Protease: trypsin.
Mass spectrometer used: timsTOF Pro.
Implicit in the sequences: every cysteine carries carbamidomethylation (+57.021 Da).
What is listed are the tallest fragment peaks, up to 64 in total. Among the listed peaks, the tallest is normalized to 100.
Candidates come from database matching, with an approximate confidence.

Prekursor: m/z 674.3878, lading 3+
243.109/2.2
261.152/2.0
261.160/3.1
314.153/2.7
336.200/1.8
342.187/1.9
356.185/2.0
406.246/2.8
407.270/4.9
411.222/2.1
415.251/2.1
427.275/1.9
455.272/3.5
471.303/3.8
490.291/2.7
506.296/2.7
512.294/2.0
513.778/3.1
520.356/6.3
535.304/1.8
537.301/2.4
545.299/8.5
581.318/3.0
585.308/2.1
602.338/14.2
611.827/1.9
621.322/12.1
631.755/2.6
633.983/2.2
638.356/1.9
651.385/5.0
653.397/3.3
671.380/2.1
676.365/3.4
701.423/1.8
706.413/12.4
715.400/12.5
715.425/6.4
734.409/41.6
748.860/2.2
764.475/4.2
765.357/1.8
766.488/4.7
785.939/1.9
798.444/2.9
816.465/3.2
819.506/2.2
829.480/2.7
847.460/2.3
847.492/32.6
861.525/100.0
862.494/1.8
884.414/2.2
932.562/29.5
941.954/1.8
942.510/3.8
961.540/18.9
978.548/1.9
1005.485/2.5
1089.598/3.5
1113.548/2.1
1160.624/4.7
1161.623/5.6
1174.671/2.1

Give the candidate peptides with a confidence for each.
KYLESLINQAPLMLFIK 99%

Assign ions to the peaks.
243.109 is NQ internal, 261.160 is LF internal, 342.187 is PLM internal, 407.270 is y3, 415.251 is b7-H2O++, 455.272 is PLML internal, 520.356 is y4, 545.299 is b9++, 602.338 is PLMLF internal, 621.322 is b5, 651.385 is y5, 706.413 is a6, 715.425 is PLMLFI internal, 734.409 is b6, 764.475 is y6, 829.480 is b7-H2O, 847.492 is b7, 861.525 is y7, 932.562 is y8, 961.540 is b8, 1089.598 is b9, 1160.624 is b10, 1161.623 is b10 M+1, 1174.671 is y10